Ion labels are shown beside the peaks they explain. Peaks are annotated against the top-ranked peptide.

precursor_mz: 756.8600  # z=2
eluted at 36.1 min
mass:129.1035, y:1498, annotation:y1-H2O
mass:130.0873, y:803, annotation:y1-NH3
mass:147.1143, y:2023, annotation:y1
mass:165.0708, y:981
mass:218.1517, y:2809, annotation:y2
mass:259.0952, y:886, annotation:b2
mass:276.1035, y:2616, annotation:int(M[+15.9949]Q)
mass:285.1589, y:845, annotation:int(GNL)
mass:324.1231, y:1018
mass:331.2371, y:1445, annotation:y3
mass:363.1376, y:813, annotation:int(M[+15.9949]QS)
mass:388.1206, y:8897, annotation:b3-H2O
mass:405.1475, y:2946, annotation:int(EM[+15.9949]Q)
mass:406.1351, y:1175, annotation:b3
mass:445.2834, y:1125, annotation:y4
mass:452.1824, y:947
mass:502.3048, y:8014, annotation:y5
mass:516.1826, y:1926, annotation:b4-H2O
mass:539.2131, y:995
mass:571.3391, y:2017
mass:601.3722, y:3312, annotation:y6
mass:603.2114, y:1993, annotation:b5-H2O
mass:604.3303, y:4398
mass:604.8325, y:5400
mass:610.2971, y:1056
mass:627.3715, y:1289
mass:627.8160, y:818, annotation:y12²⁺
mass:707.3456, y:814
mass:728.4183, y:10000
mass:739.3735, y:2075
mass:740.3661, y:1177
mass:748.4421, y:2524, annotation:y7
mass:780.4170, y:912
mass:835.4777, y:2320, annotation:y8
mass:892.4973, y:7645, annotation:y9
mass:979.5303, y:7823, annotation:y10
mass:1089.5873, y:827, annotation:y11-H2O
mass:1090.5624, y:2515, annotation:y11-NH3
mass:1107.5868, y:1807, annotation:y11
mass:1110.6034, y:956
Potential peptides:
1. EEM[+15.9949]QSGSFVGNLAK, probability 0.99
Calculated monoisotopic mass: 1511.6926 Da | Share of listed intensity explained: 67% | Backbone bonds with an ion: 12 of 13 | Protein match: Protocadherin beta-11 (PCDHB11, Q9Y5F2) | Position in protein: 37-50

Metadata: Taxonomy: Homo sapiens. MS2 fragmentation method: HCD.